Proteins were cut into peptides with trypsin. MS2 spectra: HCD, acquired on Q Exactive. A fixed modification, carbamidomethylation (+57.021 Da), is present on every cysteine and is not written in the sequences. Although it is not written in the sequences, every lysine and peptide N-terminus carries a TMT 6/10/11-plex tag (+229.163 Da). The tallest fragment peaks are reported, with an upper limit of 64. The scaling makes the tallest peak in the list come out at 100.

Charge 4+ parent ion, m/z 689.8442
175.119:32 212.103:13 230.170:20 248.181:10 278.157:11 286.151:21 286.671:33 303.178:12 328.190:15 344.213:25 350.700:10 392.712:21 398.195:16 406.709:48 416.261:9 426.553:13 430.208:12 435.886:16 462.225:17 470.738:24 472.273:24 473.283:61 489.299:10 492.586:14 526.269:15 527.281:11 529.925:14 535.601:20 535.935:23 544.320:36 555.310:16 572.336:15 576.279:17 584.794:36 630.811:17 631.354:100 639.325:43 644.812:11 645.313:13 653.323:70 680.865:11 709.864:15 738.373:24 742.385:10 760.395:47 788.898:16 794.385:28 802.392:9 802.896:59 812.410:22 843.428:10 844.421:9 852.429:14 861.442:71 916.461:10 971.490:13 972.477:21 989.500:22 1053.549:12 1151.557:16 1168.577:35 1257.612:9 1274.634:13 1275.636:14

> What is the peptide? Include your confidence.
NQM(ox)QEQLDHLGEVQTESAGIQR
Probability: 99%

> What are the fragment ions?
  175.119 y1+
  303.178 y2+
  416.261 y3+
  473.283 y4+
  544.320 y5+
  631.354 y6+
  760.395 y7+
  861.442 y8+
  989.500 y9+
  1274.634 y12+
  344.213 b1+
  472.273 b2+
  286.151 y2-NH3+
  742.385 y7-H2O+
  843.428 y8-H2O+
  844.421 y8-NH3+
  971.490 y9-H2O+
  972.477 y9-NH3+
  1257.612 y12-NH3+
  555.310 b3-CH4SO+
  812.410 b5-CH4SO+
  1053.549 b7-CH4SO+
  1168.577 b8-CH4SO+
  230.170 tag ion
  1275.636 y12+ iso1

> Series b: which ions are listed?
b1 and b2.